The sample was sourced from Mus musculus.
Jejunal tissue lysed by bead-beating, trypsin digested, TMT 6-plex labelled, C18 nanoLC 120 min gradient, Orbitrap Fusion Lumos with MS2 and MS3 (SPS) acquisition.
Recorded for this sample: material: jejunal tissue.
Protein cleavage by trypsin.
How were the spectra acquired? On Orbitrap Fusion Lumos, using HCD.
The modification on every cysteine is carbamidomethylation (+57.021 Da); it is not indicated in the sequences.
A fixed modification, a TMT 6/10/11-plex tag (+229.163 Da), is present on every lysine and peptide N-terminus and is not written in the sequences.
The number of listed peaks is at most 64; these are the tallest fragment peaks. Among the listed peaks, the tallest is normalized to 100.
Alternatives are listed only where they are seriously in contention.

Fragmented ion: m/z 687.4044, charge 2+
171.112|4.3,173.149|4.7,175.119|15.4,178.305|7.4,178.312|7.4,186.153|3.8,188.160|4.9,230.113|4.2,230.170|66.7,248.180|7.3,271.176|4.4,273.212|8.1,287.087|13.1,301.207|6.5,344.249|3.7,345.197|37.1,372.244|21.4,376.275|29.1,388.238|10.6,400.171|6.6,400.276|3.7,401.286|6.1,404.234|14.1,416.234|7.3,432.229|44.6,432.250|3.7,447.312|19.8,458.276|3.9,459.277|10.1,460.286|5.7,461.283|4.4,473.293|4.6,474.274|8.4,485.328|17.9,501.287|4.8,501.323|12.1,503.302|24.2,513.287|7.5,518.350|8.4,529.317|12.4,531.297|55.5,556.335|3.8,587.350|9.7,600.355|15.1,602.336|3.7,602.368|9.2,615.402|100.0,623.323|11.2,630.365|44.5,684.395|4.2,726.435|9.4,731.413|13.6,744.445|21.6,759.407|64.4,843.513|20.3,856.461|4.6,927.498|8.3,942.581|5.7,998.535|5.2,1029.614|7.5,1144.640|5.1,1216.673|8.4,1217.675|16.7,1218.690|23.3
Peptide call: DSVVEPAAK, probability 99%
Calculated mass: 1372.7968 Da | Bond coverage: 8 of 8 | Order not shown by the fragments: none
Peaks accounted for:
171.112|4.3 <?>,173.149|4.7 <?>,175.119|15.4 <?>,178.305|7.4 <?>,178.312|7.4 <?>,186.153|3.8 <?>,188.160|4.9 <?>,230.113|4.2 <?>,230.170|66.7 <cleaved tag>,248.180|7.3 <?>,271.176|4.4 <?>,273.212|8.1 <?>,287.087|13.1 <?>,301.207|6.5 <?>,344.249|3.7 <?>,345.197|37.1 <b1>,372.244|21.4 <?>,376.275|29.1 <y1>,388.238|10.6 <?>,400.171|6.6 <?>,400.276|3.7 <?>,401.286|6.1 <?>,404.234|14.1 <a2>,416.234|7.3 <?>,432.229|44.6 <b2>,432.250|3.7 <?>,447.312|19.8 <y2>,458.276|3.9 <?>,459.277|10.1 <?>,460.286|5.7 <?>,461.283|4.4 <?>,473.293|4.6 <?>,474.274|8.4 <?>,485.328|17.9 <?>,501.287|4.8 <?>,501.323|12.1 <y3-NH3>,503.302|24.2 <a3>,513.287|7.5 <b3-H2O>,518.350|8.4 <y3>,529.317|12.4 <?>,531.297|55.5 <b3>,556.335|3.8 <?>,587.350|9.7 <?>,600.355|15.1 <?>,602.336|3.7 <?>,602.368|9.2 <a4>,615.402|100.0 <y4>,623.323|11.2 <?>,630.365|44.5 <b4>,684.395|4.2 <?>,726.435|9.4 <y5-H2O>,731.413|13.6 <a5>,744.445|21.6 <y5>,759.407|64.4 <b5>,843.513|20.3 <y6>,856.461|4.6 <b6>,927.498|8.3 <b7>,942.581|5.7 <y7>,998.535|5.2 <b8>,1029.614|7.5 <y8>,1144.640|5.1 <?>,1216.673|8.4 <?>,1217.675|16.7 <?>,1218.690|23.3 <?>